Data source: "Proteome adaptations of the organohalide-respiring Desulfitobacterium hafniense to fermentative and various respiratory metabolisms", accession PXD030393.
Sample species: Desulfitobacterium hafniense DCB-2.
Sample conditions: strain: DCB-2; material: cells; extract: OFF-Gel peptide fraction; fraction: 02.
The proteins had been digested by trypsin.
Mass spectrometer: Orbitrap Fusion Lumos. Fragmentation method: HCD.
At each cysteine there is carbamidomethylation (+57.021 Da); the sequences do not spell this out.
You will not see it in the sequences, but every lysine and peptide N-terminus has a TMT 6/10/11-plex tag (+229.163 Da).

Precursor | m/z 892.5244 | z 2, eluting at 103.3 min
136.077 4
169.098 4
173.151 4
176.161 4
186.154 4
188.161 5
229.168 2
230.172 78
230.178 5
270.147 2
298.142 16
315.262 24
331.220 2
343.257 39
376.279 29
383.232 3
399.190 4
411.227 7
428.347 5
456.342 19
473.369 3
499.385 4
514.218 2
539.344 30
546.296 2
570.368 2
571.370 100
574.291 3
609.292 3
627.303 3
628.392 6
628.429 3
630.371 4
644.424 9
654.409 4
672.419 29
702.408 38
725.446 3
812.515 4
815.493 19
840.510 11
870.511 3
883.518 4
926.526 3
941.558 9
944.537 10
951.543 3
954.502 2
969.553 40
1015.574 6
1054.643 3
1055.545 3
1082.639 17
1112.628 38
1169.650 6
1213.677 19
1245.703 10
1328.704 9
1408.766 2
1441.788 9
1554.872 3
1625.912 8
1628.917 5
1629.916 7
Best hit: LLDTPAEIYYK
Reliability: near certain, 99%
Error: +9.5 ppm
Matched intensity: 87%
Backbone bonds with an ion: 10 of 10
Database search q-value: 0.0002
From protein: tryptophan synthase (Dhaf_0861, B8FX38)
Location: 94-104
Taxon: Desulfitobacterium hafniense
Measured neutral mass: 1783.034 Da
Residues the ladder does not order: none
Assigned peaks: {"b3": 571.370, "tag ion": 230.172, "b7": 969.553, "b1": 343.257, "y7": 1112.628, "y3": 702.408, "y2": 539.344, "y1": 376.279, "b4": 672.419, "a1": 315.262, "y8": 1213.677, "y4": 815.493, "b2": 456.342, "b8": 1082.639, "int(PAE)": 298.142, "b6": 840.510, "b9": 1245.703, "y5": 944.537, "a4": 644.424, "a7": 941.558, "y9": 1328.704, "y10": 1441.788, "int(PAEI)": 411.227, "y6": 1015.574, "a2": 428.347, "int(TPAE)": 399.190, "parent-H2O^2": 883.518, "int(PA)": 169.098, "Imm-Y": 136.077, "b4-H2O": 654.409, "a6": 812.515, "a8": 1054.643, "int(PAEIY)": 574.291, "b7-H2O": 951.543, "y5-H2O": 926.526, "int(TPA)": 270.147, "b10": 1408.766}